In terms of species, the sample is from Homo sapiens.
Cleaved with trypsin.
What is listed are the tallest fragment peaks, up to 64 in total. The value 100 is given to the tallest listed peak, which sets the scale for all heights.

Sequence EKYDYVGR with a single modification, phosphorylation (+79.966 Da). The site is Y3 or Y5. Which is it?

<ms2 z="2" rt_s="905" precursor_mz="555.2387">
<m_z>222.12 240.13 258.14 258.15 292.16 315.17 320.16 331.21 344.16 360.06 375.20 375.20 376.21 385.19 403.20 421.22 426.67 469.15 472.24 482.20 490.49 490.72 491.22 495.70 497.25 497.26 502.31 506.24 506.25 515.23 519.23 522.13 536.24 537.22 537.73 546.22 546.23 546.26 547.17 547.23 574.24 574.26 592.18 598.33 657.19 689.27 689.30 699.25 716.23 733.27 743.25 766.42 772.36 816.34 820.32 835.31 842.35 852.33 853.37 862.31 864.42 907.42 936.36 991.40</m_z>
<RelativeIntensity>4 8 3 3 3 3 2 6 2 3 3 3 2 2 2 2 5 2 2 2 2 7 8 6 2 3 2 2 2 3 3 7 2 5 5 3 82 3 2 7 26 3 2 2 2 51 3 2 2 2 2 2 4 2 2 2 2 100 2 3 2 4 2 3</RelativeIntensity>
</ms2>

The modified site is Y5, giving EKYDY(+79.97)VGR. With the modification on Y5 there is a fit to b4 at 536.24, y4 at 574.24 and y5 at 689.27; with it on Y3 there is not.

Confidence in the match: 0.99
Ions assigned:
- 331.21: y3
- 574.24: y4
- 689.27: y5
- 852.33: y6
- 426.67: y6²⁺
- 490.72: y7²⁺
- 258.15: b2
- 536.24: b4
- 835.31: y6-NH3
- 482.20: y7-NH3²⁺
- 240.13: b2-H2O
- 506.25: prec-H3PO4²⁺
- 546.23: prec-H2O²⁺
- 292.16: int. KY
- 522.13: int. YDY(+79.97)